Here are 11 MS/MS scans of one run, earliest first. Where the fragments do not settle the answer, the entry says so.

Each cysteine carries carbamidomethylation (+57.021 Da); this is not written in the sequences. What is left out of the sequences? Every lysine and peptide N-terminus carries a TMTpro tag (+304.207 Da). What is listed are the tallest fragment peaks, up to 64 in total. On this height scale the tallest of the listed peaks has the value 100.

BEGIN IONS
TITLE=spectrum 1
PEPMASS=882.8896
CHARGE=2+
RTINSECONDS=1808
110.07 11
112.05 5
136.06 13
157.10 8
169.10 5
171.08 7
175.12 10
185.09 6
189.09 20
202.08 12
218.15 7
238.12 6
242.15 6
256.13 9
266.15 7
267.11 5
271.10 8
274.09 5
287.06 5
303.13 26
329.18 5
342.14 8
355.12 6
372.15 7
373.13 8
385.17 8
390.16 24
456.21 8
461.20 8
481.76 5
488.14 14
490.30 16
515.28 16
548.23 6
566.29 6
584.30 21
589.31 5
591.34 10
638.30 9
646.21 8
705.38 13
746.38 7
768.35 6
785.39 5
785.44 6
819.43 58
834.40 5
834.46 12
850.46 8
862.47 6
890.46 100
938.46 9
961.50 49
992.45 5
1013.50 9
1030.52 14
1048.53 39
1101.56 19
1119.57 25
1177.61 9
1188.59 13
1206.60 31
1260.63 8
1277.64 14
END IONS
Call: GQTNNAASASASNS[Phospho]T (0.75) / GQTNNAASASASNST[Phospho] (0.25)
The site of the modification is ambiguous.
Assigned peaks (best match): 287.06 is y2, 488.14 is y4, 646.21 is y6, 490.30 is b2, 591.34 is b3, 705.38 is b4, 819.43 is b5, 890.46 is b6, 961.50 is b7, 1048.53 is b8, 1119.57 is b9, 1206.60 is b10, 1277.64 is b11, 189.09 is y2-H3PO4, 303.13 is y3-H3PO4, 390.16 is y4-H3PO4, 461.20 is y5-H3PO4, 548.23 is y6-H3PO4, 1030.52 is b8-H2O, 1101.56 is b9-H2O, 1188.59 is b10-H2O, 862.47 is a6, 202.08 is internal-SN

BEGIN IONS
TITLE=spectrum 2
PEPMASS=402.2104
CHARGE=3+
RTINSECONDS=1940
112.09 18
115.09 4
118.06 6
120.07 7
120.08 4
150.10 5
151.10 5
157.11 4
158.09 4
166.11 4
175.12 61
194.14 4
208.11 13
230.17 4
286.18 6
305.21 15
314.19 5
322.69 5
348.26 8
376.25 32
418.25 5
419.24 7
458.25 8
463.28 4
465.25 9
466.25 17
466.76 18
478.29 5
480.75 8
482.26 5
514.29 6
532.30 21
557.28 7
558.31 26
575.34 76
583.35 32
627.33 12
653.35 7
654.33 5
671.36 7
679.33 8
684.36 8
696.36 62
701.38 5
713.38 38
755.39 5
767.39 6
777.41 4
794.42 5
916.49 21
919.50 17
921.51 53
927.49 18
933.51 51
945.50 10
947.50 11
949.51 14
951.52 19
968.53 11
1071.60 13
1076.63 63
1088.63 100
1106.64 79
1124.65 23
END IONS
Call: ASS[Phospho]PFRR (0.99)
Modifications: phosphorylation on S3 | Error: +0.6 ppm | Backbone bonds with an ion: 6 of 6
Assigned peaks: 175.12 is y1, 166.11 is y2^2, 478.29 is y3, 575.34 is y4, 376.25 is b1, 463.28 is b2, 157.11 is y1-H2O, 158.09 is y1-NH3, 314.19 is y2-NH3, 558.31 is y4-NH3, 322.69 is y5-H3PO4^2, 532.30 is b3-H3PO4, 348.26 is a1, 112.09 is immonium R-NH3, 120.08 is immonium F, 305.21 is tag ion

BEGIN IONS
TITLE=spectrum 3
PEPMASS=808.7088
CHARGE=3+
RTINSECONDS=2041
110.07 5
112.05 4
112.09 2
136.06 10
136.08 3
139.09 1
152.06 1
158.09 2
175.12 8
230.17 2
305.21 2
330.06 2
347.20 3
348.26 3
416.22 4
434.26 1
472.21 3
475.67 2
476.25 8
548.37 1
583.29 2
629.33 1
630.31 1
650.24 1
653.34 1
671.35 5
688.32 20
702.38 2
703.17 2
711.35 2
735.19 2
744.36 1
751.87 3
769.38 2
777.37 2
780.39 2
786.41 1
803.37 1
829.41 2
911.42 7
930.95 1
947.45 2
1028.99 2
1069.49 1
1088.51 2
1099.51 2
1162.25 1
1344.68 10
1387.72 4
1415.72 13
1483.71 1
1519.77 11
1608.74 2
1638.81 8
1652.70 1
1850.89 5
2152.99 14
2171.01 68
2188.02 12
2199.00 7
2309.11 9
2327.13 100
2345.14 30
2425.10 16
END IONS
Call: EERPGAAGGGASAPGS[Phospho]PDETAR (0.90)
Modifications: phosphorylation on S16 | Error: +0.3 ppm | Backbone bonds with an ion: 8 of 21
Assigned peaks: 175.12 is y1, 347.20 is y3, 476.25 is y4, 688.32 is y6, 434.26 is b1, 629.33 is b11^2, 1344.68 is b12, 1415.72 is b13, 158.09 is y1-NH3, 911.42 is y9-H3PO4, 1069.49 is y11-H3PO4, 702.38 is b3-NH3, 1638.81 is b16-H3PO4, 1850.89 is b18-H3PO4, 1387.72 is a13, 112.09 is immonium R-NH3, 305.21 is tag ion

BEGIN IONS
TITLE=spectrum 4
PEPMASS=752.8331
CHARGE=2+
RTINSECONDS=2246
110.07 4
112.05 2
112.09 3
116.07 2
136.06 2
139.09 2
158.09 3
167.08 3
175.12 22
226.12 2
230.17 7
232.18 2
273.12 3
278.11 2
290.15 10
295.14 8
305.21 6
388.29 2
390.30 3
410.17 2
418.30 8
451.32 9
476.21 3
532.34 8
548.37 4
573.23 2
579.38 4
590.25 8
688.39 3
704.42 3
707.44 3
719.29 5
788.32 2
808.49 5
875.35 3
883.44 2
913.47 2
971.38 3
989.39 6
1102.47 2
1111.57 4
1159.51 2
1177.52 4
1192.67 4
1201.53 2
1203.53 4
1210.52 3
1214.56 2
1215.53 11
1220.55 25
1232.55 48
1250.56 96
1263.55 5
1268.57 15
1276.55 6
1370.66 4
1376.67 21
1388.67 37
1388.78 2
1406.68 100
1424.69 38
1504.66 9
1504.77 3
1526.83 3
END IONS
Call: LNSS[Phospho]ENGEDR (0.75) / LNS[Phospho]SENGEDR (0.25)
The site of the modification is ambiguous.
Assigned peaks (best match): 175.12 is y1, 290.15 is y2, 476.21 is y4, 590.25 is y5, 719.29 is y6, 418.30 is b1, 532.34 is b2, 1215.53 is b8, 158.09 is y1-NH3, 273.12 is y2-NH3, 573.23 is y5-NH3, 788.32 is y7-H3PO4, 875.35 is y8-H3PO4, 989.39 is y9-H3PO4, 688.39 is b4-H3PO4, 390.30 is a1, 1504.66 is precursor, 112.09 is immonium R-NH3, 305.21 is tag ion

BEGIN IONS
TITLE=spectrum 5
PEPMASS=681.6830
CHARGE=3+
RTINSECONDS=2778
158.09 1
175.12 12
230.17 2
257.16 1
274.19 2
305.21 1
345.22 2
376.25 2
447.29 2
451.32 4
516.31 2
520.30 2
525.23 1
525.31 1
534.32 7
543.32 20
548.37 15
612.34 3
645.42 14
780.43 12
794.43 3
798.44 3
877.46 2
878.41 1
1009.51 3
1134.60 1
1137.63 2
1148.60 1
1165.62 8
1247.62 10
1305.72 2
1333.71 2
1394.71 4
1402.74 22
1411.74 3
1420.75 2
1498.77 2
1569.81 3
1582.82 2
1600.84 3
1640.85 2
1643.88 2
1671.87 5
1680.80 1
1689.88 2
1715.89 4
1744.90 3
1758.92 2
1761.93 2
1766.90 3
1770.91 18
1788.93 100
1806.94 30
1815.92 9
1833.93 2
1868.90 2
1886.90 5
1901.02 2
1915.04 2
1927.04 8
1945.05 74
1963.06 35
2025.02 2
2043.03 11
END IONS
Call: AASPYSQRPAS[Phospho]PTAVR (0.99)
Modifications: phosphorylation on S11 | Error: +0.0 ppm | Backbone bonds with an ion: 10 of 15
Assigned peaks: 175.12 is y1, 274.19 is y2, 345.22 is y3, 543.32 is y5, 878.41 is y8, 376.25 is b1, 447.29 is b2, 534.32 is b3, 794.43 is b5, 1165.62 is b8, 1333.71 is b10, 158.09 is y1-NH3, 257.16 is y2-NH3, 525.31 is y5-H2O, 612.34 is y6-H3PO4, 780.43 is y8-H3PO4, 1411.74 is y13-H3PO4, 1498.77 is y14-H3PO4, 1569.81 is y15-H3PO4, 516.31 is b3-H2O, 1148.60 is b8-NH3, 1402.74 is b11-H3PO4, 1600.84 is b13-H3PO4, 1680.80 is b13-H2O, 1671.87 is b14-H3PO4, 1137.63 is a8, 1305.72 is a10, 2043.03 is precursor, 305.21 is tag ion

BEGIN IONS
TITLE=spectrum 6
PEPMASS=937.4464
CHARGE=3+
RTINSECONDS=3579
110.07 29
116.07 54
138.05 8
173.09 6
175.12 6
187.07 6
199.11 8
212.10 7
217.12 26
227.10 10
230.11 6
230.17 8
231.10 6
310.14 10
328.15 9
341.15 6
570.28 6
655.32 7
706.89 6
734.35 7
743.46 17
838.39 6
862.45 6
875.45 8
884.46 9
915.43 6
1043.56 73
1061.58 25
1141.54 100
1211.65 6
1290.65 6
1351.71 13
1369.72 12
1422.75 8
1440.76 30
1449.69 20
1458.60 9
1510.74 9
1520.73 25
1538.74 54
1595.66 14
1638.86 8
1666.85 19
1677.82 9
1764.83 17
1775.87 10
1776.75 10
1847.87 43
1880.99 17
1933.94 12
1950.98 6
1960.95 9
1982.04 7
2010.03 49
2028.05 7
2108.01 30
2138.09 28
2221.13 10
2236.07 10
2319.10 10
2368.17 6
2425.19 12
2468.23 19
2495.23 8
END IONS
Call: RRGS[Phospho]GQDPAGTAPETLEQTEGATP (0.99)
Modifications: phosphorylation on S4 | Error: -1.1 ppm | Backbone bonds with an ion: 9 of 23
Assigned peaks: 116.07 is y1, 217.12 is y2, 1141.54 is b7, 655.32 is b9^2, 734.35 is b11^2, 1538.74 is b12, 1764.83 is b14, 2108.01 is b17, 2236.07 is b18, 199.11 is y2-H2O, 743.46 is b4-H3PO4, 1043.56 is b7-H3PO4, 1211.65 is b9-H3PO4, 1369.72 is b11-H3PO4, 1449.69 is b11-H2O, 1440.76 is b12-H3PO4, 1520.73 is b12-H2O, 1666.85 is b14-H3PO4, 1847.87 is b15-H2O, 884.46 is b15-H3PO4^2, 1880.99 is b16-H3PO4, 1960.95 is b16-H2O, 2010.03 is b17-H3PO4, 2138.09 is b18-H3PO4, 2319.10 is b19-H2O, 2368.17 is b20-H3PO4, 2425.19 is b21-H3PO4, 1510.74 is a12, 173.09 is internal-TA, 187.07 is internal-EG, 212.10 is internal-QT-H2O, 227.10 is internal-PE, 230.11 is internal-QT, 231.10 is internal-ET, 310.14 is internal-PET-H2O, 328.15 is internal-PET, 341.15 is internal-QDP, 570.28 is internal-PETLE

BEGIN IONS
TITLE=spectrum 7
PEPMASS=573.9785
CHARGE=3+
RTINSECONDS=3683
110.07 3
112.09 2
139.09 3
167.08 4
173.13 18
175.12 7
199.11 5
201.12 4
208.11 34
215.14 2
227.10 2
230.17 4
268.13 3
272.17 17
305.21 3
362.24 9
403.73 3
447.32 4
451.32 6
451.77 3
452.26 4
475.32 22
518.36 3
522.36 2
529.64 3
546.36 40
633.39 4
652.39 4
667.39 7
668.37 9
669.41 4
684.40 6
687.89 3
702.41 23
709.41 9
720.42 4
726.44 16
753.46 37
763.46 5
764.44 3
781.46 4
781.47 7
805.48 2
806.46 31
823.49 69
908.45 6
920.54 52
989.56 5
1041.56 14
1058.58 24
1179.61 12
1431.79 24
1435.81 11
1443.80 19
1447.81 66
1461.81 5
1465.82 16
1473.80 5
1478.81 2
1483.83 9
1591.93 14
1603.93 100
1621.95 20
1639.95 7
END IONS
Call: GLASS[Phospho]PPGGALRPR (0.99)
Modifications: phosphorylation on S5 | Error: -1.0 ppm | Backbone bonds with an ion: 10 of 13
Assigned peaks: 175.12 is y1, 272.17 is y2, 669.41 is y6, 726.44 is y7, 823.49 is y8, 920.54 is y9, 362.24 is b1, 475.32 is b2, 546.36 is b3, 633.39 is b4, 652.39 is y6-NH3, 709.41 is y7-NH3, 806.46 is y8-NH3, 403.73 is y8-NH3^2, 452.26 is y9-NH3^2, 989.56 is y10-H3PO4, 702.41 is b5-H3PO4, 447.32 is a2, 518.36 is a3, 112.09 is immonium R-NH3, 305.21 is tag ion

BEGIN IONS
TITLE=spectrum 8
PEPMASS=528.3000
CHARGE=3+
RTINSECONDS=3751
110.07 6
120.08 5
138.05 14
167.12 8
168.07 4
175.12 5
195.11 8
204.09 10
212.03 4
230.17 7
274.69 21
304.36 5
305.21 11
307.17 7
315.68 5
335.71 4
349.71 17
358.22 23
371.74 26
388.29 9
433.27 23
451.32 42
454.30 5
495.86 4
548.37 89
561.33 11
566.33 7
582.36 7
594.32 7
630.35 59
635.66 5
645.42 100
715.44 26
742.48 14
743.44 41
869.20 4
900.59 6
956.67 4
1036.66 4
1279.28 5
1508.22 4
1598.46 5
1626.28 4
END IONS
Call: QQS[Phospho]LPPPK (0.99)
Modifications: phosphorylation on S3 | Error: +0.3 ppm | Backbone bonds with an ion: 6 of 7
Assigned peaks: 451.32 is y1, 548.37 is y2, 274.69 is y2^2, 645.42 is y3, 742.48 is y4, 371.74 is y4^2, 433.27 is b1, 561.33 is b2, 630.35 is b3-H3PO4, 743.44 is b4-H3PO4, 167.12 is internal-PP-CO, 195.11 is internal-PP, 305.21 is tag ion

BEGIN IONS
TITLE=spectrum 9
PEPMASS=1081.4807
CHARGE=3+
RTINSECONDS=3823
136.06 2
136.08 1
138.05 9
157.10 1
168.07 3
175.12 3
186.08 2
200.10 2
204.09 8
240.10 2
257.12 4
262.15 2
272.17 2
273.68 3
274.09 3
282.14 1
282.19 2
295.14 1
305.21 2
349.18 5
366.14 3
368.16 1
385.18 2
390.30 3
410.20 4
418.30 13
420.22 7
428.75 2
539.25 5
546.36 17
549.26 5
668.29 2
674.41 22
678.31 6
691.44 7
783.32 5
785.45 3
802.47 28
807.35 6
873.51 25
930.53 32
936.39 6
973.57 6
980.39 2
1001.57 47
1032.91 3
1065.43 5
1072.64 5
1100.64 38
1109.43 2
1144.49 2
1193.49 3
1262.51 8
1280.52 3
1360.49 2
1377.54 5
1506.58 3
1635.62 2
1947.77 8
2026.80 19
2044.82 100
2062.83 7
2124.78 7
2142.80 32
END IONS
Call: IQQQAGAVPPSQEEDS[Phospho]QEEEEEASSR (0.98)
Modifications: phosphorylation on S16 | Error: -0.6 ppm | Backbone bonds with an ion: 19 of 25
Assigned peaks: 175.12 is y1, 262.15 is y2, 349.18 is y3, 420.22 is y4, 549.26 is y5, 678.31 is y6, 807.35 is y7, 936.39 is y8, 1065.43 is y9, 1193.49 is y10, 1360.49 is y11, 2142.80 is y18, 418.30 is b1, 546.36 is b2, 674.41 is b3, 802.47 is b4, 873.51 is b5, 930.53 is b6, 1001.57 is b7, 1100.64 is b8, 1262.51 is y11-H3PO4, 1377.54 is y12-H3PO4, 1506.58 is y13-H3PO4, 1635.62 is y14-H3PO4, 1947.77 is y17-H3PO4, 2044.82 is y18-H3PO4, 2124.78 is y18-H2O, 785.45 is b4-NH3, 390.30 is a1, 973.57 is a7, 1072.64 is a8, 200.10 is internal-QA, 257.12 is internal-QQ, 282.14 is internal-PPS, 385.18 is internal-QQQ, 410.20 is internal-PPSQ, 539.25 is internal-PPSQE, 668.29 is internal-PPSQEE, 305.21 is tag ion

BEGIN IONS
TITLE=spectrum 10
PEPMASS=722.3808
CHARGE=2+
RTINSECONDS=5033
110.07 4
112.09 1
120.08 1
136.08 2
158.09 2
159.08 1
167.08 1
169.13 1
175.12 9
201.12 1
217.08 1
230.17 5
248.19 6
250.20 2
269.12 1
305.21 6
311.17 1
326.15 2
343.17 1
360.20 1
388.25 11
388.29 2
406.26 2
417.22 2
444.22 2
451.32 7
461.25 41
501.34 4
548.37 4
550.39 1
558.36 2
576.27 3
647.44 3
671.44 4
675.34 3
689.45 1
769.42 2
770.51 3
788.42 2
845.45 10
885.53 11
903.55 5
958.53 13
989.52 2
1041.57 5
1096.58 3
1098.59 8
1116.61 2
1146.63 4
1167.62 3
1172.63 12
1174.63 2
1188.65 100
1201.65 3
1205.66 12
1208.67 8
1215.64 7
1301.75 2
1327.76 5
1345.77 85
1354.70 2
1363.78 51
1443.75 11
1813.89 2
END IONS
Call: T[Phospho]LGLVDTGQR (0.99)
Modifications: phosphorylation on T1 | Error: +1.1 ppm | Backbone bonds with an ion: 8 of 9
Assigned peaks: 175.12 is y1, 360.20 is y3, 461.25 is y4, 576.27 is y5, 675.34 is y6, 788.42 is y7, 845.45 is y8, 958.53 is y9, 769.42 is b4, 158.09 is y1-NH3, 343.17 is y3-NH3, 444.22 is y4-NH3, 501.34 is b2-H3PO4, 558.36 is b3-H3PO4, 671.44 is b4-H3PO4, 770.51 is b5-H3PO4, 885.53 is b6-H3PO4, 1443.75 is precursor, 112.09 is immonium R-NH3, 305.21 is tag ion

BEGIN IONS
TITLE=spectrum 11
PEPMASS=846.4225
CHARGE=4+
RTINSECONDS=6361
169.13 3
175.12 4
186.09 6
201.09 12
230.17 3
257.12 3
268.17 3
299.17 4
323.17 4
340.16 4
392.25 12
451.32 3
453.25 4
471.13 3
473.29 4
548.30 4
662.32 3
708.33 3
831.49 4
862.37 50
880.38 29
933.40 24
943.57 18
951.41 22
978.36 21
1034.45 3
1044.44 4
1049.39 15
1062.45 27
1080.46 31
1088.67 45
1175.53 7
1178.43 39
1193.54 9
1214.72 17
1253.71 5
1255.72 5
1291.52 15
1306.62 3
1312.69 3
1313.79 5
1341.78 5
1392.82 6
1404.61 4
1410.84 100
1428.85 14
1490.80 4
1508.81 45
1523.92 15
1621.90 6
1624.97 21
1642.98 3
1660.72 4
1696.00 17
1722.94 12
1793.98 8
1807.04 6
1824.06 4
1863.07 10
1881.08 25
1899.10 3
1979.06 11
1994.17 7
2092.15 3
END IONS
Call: SS[Phospho]SCGDAELLGQATLPVGS[Phospho]PSKPLSR (0.45) / SSS[Phospho]CGDAELLGQATLPVGS[Phospho]PSKPLSR (0.35) / S[Phospho]SSCGDAELLGQATLPVGS[Phospho]PSKPLSR (0.15)
The site of the modification is ambiguous.
Assigned peaks (best match): 175.12 is y1, 1088.67 is y7, 1312.69 is y9, 1508.81 is y11, 1621.90 is y12, 1722.94 is y13, 1793.98 is y14, 1979.06 is y16, 2092.15 is y17, 392.25 is b1, 978.36 is b6, 1049.39 is b7, 1178.43 is b8, 1291.52 is b9, 1404.61 is b10, 1660.72 is b13, 1214.72 is y9-H3PO4, 1313.79 is y10-H3PO4, 1410.84 is y11-H3PO4, 1490.80 is y11-H2O, 1523.92 is y12-H3PO4, 1624.97 is y13-H3PO4, 1696.00 is y14-H3PO4, 1824.06 is y15-H3PO4, 1881.08 is y16-H3PO4, 1994.17 is y17-H3PO4, 548.30 is b3-H3PO4, 708.33 is b4-H3PO4, 880.38 is b6-H3PO4, 951.41 is b7-H3PO4, 1080.46 is b8-H3PO4, 1193.54 is b9-H3PO4, 1306.62 is b10-H3PO4, 186.09 is internal-GQ, 201.09 is internal-AE, 257.12 is internal-GQA, 299.17 is internal-LGQ

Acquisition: This sample is of Rattus norvegicus origin. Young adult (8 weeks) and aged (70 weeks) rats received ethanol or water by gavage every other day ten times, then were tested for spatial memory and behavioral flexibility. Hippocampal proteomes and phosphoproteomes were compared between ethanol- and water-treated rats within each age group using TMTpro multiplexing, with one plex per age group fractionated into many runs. Conditions of this sample: material: hippocampus; time: young adult (8 weeks old at start); extract: phosphopeptide enrichment; tmt mix: ethanol gavage and water gavage rats; fraction: 3. Digest: trypsin. The spectra were recorded on Q Exactive HF.